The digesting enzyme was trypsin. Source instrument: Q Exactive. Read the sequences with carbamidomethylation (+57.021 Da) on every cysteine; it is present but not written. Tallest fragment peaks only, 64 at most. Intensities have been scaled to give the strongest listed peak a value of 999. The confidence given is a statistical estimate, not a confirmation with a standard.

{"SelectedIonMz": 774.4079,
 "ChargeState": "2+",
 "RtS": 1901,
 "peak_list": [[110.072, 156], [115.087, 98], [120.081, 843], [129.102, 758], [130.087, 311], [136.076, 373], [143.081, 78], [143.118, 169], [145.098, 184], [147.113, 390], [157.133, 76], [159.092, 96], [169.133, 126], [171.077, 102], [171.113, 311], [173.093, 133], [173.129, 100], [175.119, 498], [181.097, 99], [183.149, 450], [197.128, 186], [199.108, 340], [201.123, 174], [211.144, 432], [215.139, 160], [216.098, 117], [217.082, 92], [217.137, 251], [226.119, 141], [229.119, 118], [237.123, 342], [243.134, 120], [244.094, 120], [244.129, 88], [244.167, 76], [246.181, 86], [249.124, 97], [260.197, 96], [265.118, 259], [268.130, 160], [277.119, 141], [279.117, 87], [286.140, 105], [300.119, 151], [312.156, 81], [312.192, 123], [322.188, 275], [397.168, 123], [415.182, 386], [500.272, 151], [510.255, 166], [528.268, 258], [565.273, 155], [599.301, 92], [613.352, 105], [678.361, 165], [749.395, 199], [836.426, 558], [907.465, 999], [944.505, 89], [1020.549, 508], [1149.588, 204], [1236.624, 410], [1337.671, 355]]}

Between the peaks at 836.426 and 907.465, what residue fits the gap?
Gap of 71.039 observed, consistent with residue mass 71.037 for alanine (A).

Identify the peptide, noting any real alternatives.
LPTSEIASAINEFR
Probability correct: 99%

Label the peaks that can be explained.
| m/z | ion |
|---|---|
| 175.119 | y1 |
| 322.188 | y2 |
| 565.273 | y4 |
| 678.361 | y5 |
| 749.395 | y6 |
| 836.426 | y7 |
| 907.465 | y8 |
| 1020.549 | y9 |
| 1149.588 | y10 |
| 1236.624 | y11 |
| 1337.671 | y12 |
| 211.144 | b2 |
| 312.192 | b3 |
| 528.268 | b5 |
| 510.255 | b5-H2O |
| 183.149 | a2 |
| 500.272 | a5 |
| 171.113 | internal PT-CO |
| 181.097 | internal PT-H2O |
| 199.108 | internal PT |
| 215.139 | internal EI-CO |
| 216.098 | internal NE-CO |
| 217.082 | internal SE |
| 243.134 | internal EI |
| 244.094 | internal NE |
| 249.124 | internal EF-CO |
| 268.130 | internal PTS-H2O |
| 277.119 | internal EF |
| 286.140 | internal PTS |
| 415.182 | internal PTSE |
| 599.301 | internal PTSEIA |
| 120.081 | immonium F |

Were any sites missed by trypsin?
No missed sites.

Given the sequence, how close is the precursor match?
Theoretical m/z = 774.4068, thus error = +1.4 ppm.